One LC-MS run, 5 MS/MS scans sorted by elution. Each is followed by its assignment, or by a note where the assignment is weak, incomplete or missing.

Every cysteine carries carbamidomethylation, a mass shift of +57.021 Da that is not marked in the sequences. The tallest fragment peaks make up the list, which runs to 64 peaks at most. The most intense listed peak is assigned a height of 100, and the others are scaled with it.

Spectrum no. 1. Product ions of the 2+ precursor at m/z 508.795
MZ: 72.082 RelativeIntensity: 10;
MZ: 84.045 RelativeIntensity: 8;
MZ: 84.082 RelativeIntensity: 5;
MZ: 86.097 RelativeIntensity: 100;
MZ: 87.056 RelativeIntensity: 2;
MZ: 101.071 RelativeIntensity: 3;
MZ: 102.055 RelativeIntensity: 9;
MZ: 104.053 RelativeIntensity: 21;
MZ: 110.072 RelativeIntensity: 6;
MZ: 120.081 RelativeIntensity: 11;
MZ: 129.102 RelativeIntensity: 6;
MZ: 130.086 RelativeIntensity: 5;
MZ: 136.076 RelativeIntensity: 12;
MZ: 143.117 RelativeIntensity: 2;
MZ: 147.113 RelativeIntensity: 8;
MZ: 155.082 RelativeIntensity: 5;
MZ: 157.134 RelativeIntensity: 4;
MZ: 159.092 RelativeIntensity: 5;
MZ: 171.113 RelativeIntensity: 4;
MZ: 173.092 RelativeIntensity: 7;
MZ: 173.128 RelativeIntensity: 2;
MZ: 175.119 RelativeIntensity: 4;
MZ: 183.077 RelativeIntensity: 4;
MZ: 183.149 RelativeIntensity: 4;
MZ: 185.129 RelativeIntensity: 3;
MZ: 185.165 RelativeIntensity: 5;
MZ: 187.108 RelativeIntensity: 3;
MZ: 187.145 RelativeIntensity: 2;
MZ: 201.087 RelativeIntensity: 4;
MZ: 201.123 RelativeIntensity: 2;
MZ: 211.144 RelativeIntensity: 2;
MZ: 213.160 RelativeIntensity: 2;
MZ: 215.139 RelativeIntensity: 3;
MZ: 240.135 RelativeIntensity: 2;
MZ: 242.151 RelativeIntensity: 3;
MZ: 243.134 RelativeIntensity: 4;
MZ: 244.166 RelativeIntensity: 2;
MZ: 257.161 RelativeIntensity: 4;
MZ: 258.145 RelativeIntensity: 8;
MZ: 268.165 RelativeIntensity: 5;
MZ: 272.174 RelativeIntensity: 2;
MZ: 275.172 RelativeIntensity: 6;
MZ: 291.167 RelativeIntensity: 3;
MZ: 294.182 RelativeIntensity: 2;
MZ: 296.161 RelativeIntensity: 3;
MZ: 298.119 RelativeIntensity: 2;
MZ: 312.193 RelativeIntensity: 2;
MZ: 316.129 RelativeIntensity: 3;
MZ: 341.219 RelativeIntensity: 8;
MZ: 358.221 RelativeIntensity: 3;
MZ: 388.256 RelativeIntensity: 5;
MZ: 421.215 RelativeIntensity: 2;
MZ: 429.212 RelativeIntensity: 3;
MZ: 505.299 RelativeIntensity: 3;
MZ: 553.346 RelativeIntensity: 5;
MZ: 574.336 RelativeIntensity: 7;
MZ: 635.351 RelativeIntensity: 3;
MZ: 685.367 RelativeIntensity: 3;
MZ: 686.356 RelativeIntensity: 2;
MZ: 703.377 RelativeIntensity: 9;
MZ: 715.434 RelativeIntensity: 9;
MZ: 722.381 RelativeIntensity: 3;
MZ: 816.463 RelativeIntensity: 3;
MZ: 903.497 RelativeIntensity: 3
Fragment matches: {"147.113": "y1", "291.167": "y3", "505.299": "y5", "715.434": "y7", "358.221": "y7(2+)", "903.497": "y9", "171.113": "b2", "129.102": "y1-18", "130.086": "y1-17", "187.108": "y2-17", "143.117": "a2", "173.128": "internal IS-28", "183.149": "internal PL-28", "187.145": "internal LT-28", "201.123": "internal IS", "211.144": "internal PL", "215.139": "internal LT", "240.135": "internal ISG-18", "258.145": "internal ISG", "294.182": "internal PLT-18", "312.193": "internal PLT", "84.082": "imm K-17", "86.097": "imm L/I", "104.053": "imm M"}
Candidates, best first:
  IGMPLTISGK [0.70]

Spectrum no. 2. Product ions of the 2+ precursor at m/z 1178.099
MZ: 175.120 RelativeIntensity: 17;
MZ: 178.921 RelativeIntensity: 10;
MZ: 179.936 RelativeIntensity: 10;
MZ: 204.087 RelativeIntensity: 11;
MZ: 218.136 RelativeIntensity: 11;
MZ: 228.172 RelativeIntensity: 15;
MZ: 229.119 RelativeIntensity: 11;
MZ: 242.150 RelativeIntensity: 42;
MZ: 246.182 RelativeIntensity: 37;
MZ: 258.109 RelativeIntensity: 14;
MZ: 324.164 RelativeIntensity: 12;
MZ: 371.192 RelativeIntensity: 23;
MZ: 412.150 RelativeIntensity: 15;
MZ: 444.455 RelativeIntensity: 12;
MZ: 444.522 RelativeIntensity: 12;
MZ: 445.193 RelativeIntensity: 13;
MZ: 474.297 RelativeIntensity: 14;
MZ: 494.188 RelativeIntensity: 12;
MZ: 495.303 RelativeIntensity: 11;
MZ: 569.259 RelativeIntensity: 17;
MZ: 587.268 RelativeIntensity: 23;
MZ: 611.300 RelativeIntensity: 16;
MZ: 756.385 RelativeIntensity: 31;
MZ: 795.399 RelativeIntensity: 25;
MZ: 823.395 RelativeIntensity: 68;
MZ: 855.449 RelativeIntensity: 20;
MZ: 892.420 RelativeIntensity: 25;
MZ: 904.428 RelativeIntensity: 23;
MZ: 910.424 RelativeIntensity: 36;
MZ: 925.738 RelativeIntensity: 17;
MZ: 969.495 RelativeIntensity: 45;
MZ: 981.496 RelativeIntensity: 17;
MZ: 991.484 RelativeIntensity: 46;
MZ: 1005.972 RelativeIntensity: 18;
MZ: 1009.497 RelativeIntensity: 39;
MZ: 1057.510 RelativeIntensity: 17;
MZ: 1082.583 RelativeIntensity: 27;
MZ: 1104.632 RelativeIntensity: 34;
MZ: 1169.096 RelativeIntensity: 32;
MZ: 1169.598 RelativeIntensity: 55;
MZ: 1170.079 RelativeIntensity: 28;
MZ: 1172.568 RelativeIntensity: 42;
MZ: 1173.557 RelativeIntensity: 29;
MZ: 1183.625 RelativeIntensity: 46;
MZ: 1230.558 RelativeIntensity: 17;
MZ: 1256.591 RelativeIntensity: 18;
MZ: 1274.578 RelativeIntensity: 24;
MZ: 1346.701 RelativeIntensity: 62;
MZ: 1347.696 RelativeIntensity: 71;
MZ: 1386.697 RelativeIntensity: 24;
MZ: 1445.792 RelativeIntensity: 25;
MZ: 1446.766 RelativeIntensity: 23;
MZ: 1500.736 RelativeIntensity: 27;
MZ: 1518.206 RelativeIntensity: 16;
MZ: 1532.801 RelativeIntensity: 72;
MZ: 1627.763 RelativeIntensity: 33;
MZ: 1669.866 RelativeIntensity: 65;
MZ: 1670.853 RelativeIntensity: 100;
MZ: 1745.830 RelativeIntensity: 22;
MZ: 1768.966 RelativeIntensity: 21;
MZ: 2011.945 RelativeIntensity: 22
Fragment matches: {"246.182": "y2", "474.297": "y4", "756.385": "y7", "855.449": "y8", "969.495": "y9", "1082.583": "y10", "1183.625": "y11", "1346.701": "y12", "1445.792": "y13", "1532.801": "y14", "1669.866": "y15", "1057.510": "y19(2+)", "242.150": "b2", "371.192": "b3", "587.268": "b5", "823.395": "b7", "910.424": "b8", "1009.497": "b9", "1172.568": "b10", "1386.697": "b12", "1500.736": "b13", "1005.972": "b18(2+)", "228.172": "y2-18", "569.259": "b5-18", "892.420": "b8-18", "991.484": "b9-18", "1256.591": "b11-17", "795.399": "a7", "981.496": "a9", "1169.096": "prec-18(2+)", "1169.598": "prec-17(2+)", "229.119": "internal EV", "258.109": "internal QE", "324.164": "internal VHS", "412.150": "internal N(-nh3)GQE", "445.193": "internal ESEV", "1347.696": "y12 13C"}
Candidates, best first:
  LQESEVHSVYTLNVN(-nh3)GQEVVK [0.55]
  LQESEVHSVYTLNVNGQ(-nh3)EVVK [0.20]

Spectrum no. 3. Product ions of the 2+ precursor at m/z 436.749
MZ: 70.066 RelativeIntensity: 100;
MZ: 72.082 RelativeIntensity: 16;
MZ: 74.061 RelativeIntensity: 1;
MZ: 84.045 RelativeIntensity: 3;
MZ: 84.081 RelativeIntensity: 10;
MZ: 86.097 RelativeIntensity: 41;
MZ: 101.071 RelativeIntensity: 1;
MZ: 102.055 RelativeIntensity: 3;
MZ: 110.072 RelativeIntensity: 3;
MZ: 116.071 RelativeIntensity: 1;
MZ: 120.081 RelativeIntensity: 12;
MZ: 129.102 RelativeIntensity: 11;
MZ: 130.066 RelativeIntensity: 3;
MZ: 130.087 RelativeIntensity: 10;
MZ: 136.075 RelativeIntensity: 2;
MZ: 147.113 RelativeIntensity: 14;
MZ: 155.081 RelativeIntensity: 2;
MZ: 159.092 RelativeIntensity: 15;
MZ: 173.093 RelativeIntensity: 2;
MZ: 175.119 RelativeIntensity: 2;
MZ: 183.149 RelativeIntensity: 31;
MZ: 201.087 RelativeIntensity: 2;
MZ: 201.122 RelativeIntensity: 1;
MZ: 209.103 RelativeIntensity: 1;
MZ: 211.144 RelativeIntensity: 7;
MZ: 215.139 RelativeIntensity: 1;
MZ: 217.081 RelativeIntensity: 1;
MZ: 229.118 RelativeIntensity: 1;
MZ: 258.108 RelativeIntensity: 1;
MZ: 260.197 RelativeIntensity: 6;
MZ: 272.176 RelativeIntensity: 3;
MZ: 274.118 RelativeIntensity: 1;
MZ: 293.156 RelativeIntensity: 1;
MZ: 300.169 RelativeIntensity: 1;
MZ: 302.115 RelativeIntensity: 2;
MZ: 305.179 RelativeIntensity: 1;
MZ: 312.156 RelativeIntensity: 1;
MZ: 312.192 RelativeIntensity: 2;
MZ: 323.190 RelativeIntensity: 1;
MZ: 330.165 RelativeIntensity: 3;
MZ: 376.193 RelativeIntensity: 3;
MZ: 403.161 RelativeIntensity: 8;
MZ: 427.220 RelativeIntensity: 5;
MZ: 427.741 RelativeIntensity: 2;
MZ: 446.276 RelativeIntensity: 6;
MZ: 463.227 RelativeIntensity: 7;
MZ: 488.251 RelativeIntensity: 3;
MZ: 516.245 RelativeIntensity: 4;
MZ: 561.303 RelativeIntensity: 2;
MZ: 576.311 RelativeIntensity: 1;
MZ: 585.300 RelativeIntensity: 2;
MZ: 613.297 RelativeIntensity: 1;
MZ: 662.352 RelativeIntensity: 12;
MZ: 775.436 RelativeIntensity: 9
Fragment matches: {"147.113": "y1", "260.197": "y2", "446.276": "y3", "561.303": "y4", "662.352": "y5", "775.436": "y6", "211.144": "b2", "312.192": "b3", "427.220": "b4", "613.297": "b5", "129.102": "y1-18", "130.087": "y1-17", "183.149": "a2", "585.300": "a5", "427.741": "prec-18(2+)", "215.139": "internal LT", "217.081": "internal TD", "272.176": "internal WL-28", "274.118": "internal DW-28", "300.169": "internal WL", "302.115": "internal DW", "312.156": "internal LTD-18", "330.165": "internal LTD", "403.161": "internal TDW", "516.245": "internal LTDW", "70.066": "imm P", "74.061": "imm T", "84.081": "imm K-17", "86.097": "imm L/I", "159.092": "imm W"}
Candidates, best first:
  PLTDWLK [0.99]
Matched intensity: 81%

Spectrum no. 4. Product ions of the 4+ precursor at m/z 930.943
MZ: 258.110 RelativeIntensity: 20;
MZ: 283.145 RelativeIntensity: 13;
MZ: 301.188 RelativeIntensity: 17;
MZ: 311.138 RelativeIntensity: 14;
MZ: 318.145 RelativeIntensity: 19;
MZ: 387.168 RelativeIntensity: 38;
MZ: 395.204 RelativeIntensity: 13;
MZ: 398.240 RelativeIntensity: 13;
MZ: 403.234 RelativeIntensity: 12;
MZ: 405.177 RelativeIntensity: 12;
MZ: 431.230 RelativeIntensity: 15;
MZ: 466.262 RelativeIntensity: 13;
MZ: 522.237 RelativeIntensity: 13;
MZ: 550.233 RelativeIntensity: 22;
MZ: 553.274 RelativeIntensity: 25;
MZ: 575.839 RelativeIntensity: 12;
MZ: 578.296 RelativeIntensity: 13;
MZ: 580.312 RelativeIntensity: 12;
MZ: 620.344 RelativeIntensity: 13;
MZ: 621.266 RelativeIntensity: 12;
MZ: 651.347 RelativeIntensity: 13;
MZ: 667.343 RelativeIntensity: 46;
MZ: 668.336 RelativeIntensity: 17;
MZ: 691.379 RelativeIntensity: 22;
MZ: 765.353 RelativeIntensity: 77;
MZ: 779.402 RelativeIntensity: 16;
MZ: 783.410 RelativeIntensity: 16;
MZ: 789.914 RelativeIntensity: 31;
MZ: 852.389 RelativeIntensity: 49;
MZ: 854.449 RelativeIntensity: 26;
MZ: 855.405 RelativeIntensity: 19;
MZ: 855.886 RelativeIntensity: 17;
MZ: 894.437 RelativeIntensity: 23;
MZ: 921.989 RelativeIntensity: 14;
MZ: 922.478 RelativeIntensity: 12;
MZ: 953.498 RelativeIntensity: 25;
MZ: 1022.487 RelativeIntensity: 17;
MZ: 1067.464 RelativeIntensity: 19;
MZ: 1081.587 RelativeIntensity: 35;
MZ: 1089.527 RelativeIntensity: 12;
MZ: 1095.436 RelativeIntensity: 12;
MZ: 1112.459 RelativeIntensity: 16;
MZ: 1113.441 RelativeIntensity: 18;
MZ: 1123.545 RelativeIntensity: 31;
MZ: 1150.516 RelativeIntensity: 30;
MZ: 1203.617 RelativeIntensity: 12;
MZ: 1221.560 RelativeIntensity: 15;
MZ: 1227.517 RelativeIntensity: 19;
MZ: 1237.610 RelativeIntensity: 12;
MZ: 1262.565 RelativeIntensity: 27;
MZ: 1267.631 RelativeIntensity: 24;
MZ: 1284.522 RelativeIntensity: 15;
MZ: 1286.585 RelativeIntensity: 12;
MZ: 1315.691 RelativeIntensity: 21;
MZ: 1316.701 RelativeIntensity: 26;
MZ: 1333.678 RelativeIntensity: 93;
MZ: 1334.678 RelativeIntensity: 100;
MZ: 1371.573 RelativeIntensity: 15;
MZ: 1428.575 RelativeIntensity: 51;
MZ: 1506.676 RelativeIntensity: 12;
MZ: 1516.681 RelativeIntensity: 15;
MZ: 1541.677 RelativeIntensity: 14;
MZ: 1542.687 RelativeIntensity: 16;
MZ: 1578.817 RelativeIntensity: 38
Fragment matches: {"466.262": "y4", "580.312": "y5", "651.347": "y6", "779.402": "y7", "894.437": "y8", "1022.487": "y9", "1123.545": "y10", "1333.678": "y12", "667.343": "y12(2+)", "258.110": "b2", "405.177": "b3", "1112.459": "b9", "1542.687": "b13", "553.274": "y10-18(2+)", "387.168": "b3-18", "550.233": "b4-18", "621.266": "b5-18", "1095.436": "b9-17", "318.145": "internal PYG", "431.230": "internal PYGL", "1334.678": "y12 13C"}
Candidates, best first:
  EQFYACAQNPYGLLTGTNNNGAPLTQDQANGYVK selected as M+3 [0.75]
  EQFYACAQNPYGLLTGTNNN(deam)GAPLTQDQANGYVK selected as M+2 [0.10]

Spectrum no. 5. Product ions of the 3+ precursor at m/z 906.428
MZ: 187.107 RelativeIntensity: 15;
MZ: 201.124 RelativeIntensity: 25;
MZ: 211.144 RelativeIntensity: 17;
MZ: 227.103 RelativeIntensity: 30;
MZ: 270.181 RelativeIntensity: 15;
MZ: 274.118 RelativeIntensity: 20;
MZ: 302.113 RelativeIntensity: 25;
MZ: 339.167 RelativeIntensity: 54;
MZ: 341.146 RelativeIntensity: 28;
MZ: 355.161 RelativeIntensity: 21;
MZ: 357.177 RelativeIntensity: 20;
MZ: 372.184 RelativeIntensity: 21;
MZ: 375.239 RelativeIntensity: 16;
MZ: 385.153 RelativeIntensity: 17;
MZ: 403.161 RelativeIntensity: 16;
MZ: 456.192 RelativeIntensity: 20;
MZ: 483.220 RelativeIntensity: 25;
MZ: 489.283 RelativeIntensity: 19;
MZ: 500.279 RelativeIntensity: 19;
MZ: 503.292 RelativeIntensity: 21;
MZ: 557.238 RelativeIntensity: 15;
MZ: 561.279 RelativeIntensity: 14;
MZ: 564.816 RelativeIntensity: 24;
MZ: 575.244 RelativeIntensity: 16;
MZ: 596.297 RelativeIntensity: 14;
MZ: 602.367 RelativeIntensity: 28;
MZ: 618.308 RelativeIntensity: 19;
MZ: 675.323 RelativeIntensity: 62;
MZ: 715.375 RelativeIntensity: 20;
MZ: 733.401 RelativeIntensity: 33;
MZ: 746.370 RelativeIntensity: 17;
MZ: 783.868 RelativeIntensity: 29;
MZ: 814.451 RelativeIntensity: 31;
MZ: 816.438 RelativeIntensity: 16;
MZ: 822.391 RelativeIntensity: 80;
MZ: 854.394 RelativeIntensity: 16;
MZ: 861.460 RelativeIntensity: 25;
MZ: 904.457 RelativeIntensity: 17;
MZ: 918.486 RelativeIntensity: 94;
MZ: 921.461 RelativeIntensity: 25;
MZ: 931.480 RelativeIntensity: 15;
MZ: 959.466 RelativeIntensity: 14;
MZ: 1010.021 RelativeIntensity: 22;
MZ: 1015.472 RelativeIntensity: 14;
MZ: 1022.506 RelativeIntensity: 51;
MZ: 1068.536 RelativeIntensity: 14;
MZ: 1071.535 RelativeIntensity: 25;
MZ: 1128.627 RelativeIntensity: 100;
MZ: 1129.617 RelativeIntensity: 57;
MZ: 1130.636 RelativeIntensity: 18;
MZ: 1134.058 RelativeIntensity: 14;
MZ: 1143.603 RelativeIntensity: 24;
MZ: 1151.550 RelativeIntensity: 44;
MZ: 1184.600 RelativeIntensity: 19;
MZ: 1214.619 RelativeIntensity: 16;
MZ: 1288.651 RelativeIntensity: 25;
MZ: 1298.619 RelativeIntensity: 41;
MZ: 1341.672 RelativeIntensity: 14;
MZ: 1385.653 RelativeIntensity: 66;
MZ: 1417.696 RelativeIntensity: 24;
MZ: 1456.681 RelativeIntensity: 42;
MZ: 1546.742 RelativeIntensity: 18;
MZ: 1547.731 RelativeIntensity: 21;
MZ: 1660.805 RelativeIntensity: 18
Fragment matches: {"375.239": "y3", "489.283": "y4", "602.367": "y5", "733.401": "y6", "861.460": "y7", "918.486": "y8", "1128.627": "y10", "564.816": "y10(2+)", "1288.651": "y11", "1417.696": "y12", "1546.742": "y13", "1071.535": "y18(2+)", "302.113": "b2", "403.161": "b3", "575.244": "b5", "385.153": "b3-18", "456.192": "b4-18", "557.238": "b5-18", "274.118": "a2", "355.161": "internal PEQ", "483.220": "internal PEQQ"}
Candidates, best first:
  DWTATPEQQLEECPLGQMLNSLR selected as M+1 [0.90]
Matched intensity: 34%

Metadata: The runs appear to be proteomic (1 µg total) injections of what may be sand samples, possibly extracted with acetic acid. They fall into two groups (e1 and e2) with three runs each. Digestion enzyme: trypsin. The experiment used HCD for fragmentation.